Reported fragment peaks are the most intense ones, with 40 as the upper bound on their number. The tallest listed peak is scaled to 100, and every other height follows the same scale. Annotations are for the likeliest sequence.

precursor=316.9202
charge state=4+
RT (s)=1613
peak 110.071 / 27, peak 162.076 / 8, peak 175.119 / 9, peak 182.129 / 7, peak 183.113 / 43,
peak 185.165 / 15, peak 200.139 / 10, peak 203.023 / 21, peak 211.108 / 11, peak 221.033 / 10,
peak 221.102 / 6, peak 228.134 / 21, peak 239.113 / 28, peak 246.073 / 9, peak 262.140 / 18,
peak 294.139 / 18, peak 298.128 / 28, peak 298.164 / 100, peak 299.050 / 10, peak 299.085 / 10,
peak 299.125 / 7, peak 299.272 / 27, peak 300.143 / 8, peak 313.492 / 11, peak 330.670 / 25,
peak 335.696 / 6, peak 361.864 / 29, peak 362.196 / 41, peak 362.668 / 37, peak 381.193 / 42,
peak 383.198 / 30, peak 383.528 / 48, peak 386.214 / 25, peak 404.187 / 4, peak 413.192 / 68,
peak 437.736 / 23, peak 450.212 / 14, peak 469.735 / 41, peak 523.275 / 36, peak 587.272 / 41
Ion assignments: 175.119 y1, 450.212 y3, 587.272 y4, 294.139 y4(2+), 362.668 y5(2+), 413.192 y6(2+), 469.735 y7(2+), 313.492 y7(3+), 228.134 b2, 386.214 y3-64, 523.275 y4-64, 262.140 y4-64(2+), 330.670 y5-64(2+), 381.193 y6-64(2+), 404.187 y6-18(2+), 437.736 y7-64(2+), 211.108 b2-17, 200.139 a2, 110.071 H immonium
Candidate peptides:
1. VQVITHHM(+15.99)QR	99%
PTMs: oxidation on M8
Formula: C53H89N19O15S
Theoretical neutral mass: 1263.6506 Da
Backbone bonds with an ion: 7 of 9
Protein: Actin-related protein 3 (ACTR3, P61158)
Position in protein: 365-374
Observed mass: 1263.652 Da
Residues whose order the peaks leave open: V1-Q2, M8-Q9

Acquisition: The sample material stems from Homo sapiens. Fragment ions were generated by HCD.